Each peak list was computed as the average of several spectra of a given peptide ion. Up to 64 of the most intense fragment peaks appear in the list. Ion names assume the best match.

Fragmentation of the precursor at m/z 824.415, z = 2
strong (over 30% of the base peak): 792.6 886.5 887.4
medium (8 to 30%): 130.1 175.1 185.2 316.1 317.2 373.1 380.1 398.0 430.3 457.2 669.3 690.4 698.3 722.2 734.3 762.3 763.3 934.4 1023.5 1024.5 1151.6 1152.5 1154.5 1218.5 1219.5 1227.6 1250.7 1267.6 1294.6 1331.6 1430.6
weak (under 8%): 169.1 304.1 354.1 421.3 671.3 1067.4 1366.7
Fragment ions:
m/z 317.2: y3+ +VAK
m/z 430.3: y4+ +I
m/z 690.4: y6+ +ME
m/z 886.5: y8+ +PV
m/z 1023.5: y9+ +H
m/z 1151.6: y11+ +GA
m/z 1250.7: y12+ +V
m/z 398.0: b3+ +YSM[Oxidation]
m/z 762.3: b7+
m/z 1218.5: b11+
m/z 1331.6: b12+ +I
m/z 1430.6: b13+ +V
m/z 380.1: b3-H2O+
m/z 421.3: b8-H2O++
m/z 887.4: y8+ 13C
m/z 1024.5: y9+ 13C
m/z 1152.5: y11+ 13C
m/z 1219.5: b11+ 13C
Rank 1: YSM[Oxidation]VGAHPVMEIVAK
Posterior probability: 99%
Also possible: none
Calculated monoisotopic mass: 1646.8160 Da
Explained intensity: 47%
Backbone bonds with an ion: 8 of 14
Residues whose order the peaks leave open: Y1-M3, G5-A6, P8-V9, M10-E11, A14-K15

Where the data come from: The biological material was derived from Zea mays. The spectra were recorded with HCD fragmentation. Fragment tolerance: 0.5 m/z.